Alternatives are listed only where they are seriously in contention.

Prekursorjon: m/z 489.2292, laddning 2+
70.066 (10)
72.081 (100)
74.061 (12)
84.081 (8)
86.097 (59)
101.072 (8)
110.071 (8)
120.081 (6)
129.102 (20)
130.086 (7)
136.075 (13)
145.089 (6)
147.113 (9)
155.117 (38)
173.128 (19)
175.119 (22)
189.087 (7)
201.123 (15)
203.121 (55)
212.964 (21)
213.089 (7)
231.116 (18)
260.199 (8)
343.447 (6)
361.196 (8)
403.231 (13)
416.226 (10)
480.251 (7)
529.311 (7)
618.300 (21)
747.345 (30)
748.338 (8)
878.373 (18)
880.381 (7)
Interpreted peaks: 175.119 y1, 361.196 y2, 618.300 y4, 747.345 y5, 878.373 y6, 231.116 b2, 203.121 a2, 72.081 immonium V, 101.072 immonium Q
Match: VMEQEWR
Match probability: 99%
Modifications: none | Chemical formula: C42H64N12O13S | Error: +0.2 ppm | Bonds covered: 5 of 6 | Observed mass: 976.444 Da

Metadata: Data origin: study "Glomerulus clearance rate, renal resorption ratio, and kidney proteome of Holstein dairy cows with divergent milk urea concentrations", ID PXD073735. The sample was obtained from Bos taurus. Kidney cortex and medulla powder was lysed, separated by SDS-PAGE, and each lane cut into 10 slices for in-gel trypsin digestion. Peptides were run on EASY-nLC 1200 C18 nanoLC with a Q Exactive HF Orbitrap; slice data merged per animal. The sample: strain: German Holstein; material: kidney cortex and medulla; medium: total mixed ration, 15% crude protein. Enzyme: trypsin. Analysis was carried out on Q Exactive HF.